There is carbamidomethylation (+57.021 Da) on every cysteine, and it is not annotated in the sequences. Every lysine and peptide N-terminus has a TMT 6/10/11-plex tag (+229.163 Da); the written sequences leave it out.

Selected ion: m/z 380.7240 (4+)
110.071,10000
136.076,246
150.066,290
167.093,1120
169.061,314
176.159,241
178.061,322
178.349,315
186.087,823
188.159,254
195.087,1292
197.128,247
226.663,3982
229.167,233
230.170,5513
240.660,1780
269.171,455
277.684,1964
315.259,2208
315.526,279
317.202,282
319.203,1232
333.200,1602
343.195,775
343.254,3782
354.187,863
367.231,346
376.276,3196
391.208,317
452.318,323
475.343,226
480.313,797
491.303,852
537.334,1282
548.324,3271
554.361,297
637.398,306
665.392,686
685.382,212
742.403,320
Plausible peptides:
  LHGQLGHGDK (near certain)
Calculated mass: 1518.8673 Da; Intensity explained: 77%; Backbone bonds with an ion: 9 of 9; Residues the ladder does not order: none
Fragment matches:
376.276	y1
491.303	y2
548.324	y3
685.382	y4
343.195	y4(2+)
742.403	y5
343.254	b1
480.313	b2
240.660	b2(2+)
537.334	b3
269.171	b3(2+)
665.392	b4
333.200	b4(2+)
315.259	a1
452.318	a2
637.398	a4
167.093	HG-CO internal
186.087	GQ internal
195.087	HG internal
110.071	immonium H
230.170	whole tag

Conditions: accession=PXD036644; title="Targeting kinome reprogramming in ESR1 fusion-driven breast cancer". The study covers Homo sapiens and Mus musculus. Sample conditions: material: patient-derived xenograft tumor; clinical group: ER-positive breast cancer; fraction: 05. enzyme=trypsin. Note that the data were acquired on LTQ Orbitrap with HCD fragmentation.